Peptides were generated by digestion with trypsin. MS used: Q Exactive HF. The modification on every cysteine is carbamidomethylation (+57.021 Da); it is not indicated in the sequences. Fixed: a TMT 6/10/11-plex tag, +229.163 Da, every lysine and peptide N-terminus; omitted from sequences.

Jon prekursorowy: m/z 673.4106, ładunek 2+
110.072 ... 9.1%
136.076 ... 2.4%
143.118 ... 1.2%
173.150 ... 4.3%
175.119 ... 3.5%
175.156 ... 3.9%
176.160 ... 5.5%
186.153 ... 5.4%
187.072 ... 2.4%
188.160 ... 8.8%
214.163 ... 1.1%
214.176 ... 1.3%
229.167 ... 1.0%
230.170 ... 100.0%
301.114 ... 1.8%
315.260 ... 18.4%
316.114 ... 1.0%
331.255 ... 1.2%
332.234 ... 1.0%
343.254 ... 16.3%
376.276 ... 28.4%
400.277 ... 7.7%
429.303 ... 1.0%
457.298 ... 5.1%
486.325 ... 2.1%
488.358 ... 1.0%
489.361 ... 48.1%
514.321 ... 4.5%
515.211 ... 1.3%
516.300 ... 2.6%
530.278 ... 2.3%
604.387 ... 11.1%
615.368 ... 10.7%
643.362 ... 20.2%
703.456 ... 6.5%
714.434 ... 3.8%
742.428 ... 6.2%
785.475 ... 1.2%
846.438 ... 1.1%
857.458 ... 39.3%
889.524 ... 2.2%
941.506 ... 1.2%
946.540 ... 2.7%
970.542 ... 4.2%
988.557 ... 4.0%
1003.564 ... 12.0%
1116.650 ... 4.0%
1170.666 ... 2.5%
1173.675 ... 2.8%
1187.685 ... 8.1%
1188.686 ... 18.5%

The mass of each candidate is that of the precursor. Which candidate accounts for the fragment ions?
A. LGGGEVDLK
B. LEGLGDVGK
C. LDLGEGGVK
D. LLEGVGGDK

LGGGEVDLK, choice A. Matching b and y ions: 15 for A, 4 for B, 4 for C and 4 for D.

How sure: confident, 99%
Fragment ions: 187.072 is internal-GE; 230.170 is intact tag; 301.114 is internal-GGGE; 315.260 is a1; 343.254 is b1; 376.276 is y1; 400.277 is b2; 429.303 is a3; 457.298 is b3; 486.325 is a4; 489.361 is y2; 514.321 is b4; 604.387 is y3; 615.368 is a5; 643.362 is b5; 703.456 is y4; 714.434 is a6; 742.428 is b6; 857.458 is b7; 889.524 is y6; 946.540 is y7; 970.542 is b8; 1003.564 is y8